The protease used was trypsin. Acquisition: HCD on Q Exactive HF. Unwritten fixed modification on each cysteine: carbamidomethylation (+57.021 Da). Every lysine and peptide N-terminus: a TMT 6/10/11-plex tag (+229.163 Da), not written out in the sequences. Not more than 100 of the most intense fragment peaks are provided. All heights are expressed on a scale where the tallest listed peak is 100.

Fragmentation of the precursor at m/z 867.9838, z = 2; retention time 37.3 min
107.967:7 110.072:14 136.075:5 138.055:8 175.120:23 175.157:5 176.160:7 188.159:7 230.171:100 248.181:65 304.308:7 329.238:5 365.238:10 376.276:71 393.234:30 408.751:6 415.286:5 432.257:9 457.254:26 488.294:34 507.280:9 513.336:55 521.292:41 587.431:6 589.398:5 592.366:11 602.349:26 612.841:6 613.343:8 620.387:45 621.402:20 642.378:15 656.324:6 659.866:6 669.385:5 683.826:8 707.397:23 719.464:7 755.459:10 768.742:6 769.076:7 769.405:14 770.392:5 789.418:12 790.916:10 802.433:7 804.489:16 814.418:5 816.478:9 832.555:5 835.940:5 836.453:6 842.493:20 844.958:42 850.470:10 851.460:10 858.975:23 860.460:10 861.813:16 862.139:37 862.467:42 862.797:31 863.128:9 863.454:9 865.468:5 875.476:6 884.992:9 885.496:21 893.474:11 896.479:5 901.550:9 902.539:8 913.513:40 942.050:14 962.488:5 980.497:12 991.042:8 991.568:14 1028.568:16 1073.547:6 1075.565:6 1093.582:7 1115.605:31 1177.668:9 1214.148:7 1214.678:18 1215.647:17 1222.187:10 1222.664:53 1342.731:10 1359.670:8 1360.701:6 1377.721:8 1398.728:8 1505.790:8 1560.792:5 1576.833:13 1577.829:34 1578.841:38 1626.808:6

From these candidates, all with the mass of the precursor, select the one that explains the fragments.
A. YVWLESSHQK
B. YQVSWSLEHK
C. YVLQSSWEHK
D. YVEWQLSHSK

B fits best.

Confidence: almost certain
Ion assignments:
230.171	whole tag
376.276	y1
513.336	y2
521.292	b2
1115.605	y7
393.234	b1
602.349	b3-H2O
858.975	parent-H2O 2+
707.397	b4
842.493	y5
1214.678	y8
1028.568	y6
642.378	y3
110.072	imm(H)
980.497	b6
592.366	a3
893.474	b5
1342.731	y9
365.238	a1
755.459	y4
1359.670	b9
1093.582	b7
875.476	b5-H2O
1075.565	b7-H2O
136.075	imm(Y)
962.488	b6-H2O